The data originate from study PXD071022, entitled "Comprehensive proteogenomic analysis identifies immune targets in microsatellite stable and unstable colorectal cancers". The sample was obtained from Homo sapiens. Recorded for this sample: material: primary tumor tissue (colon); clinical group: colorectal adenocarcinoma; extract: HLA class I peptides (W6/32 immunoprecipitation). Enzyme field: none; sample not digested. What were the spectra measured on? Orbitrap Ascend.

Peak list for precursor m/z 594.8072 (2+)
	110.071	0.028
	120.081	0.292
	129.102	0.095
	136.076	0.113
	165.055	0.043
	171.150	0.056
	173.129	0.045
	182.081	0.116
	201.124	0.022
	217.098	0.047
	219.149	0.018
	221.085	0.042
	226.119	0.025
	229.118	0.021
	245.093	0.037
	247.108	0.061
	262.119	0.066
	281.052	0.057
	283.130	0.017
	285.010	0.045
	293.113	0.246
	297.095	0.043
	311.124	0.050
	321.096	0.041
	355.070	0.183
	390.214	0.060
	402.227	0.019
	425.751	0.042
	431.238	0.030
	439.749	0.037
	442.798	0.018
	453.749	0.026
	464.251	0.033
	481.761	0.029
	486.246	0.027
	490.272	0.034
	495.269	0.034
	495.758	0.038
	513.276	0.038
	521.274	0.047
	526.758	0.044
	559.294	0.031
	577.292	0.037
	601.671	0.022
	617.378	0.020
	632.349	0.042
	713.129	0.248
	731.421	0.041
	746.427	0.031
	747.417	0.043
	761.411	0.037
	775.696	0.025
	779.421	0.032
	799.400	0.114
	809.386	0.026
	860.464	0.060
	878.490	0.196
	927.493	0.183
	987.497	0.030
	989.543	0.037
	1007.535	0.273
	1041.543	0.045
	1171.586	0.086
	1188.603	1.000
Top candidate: FNKNKFVEY
Probability: 0.99
PTMs: none; Theoretical neutral mass: 1187.5975 Da; Error: +2.0 ppm; Explained intensity: 63%; Backbone bonds with an ion: 7 of 8; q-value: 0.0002; Source protein: DNA excision repair protein ERCC-5 (ERCC5, P28715); Protein positions: 826-834; Organism: Homo sapiens; Precursor neutral mass: 1187.600 Da; Stretches of unproven order: N4-K5
Peak identities: immonium F (120.081) | immonium Y (136.076) | y_1 (182.081) | int(VE-CO) (201.124) | int(VE) (229.118) | b_2-NH3 (245.093) | b_2 (262.119) | y_2-H2O (293.113) | y_2 (311.124) | b_3 (390.214) | b_7-NH3++ (431.238) | b_7++ (439.749) | y_7++ (464.251) | b_4-H2O (486.246) | b_8-H2O++ (495.269) | b_8-NH3++ (495.758) | y_8++ (521.274) | b_5 (632.349) | b_6-H2O (761.411) | b_6 (779.421) | y_6 (799.400) | b_7 (878.490) | y_7 (927.493) | b_8 (1007.535) | y_8 (1041.543) | prec (1188.603)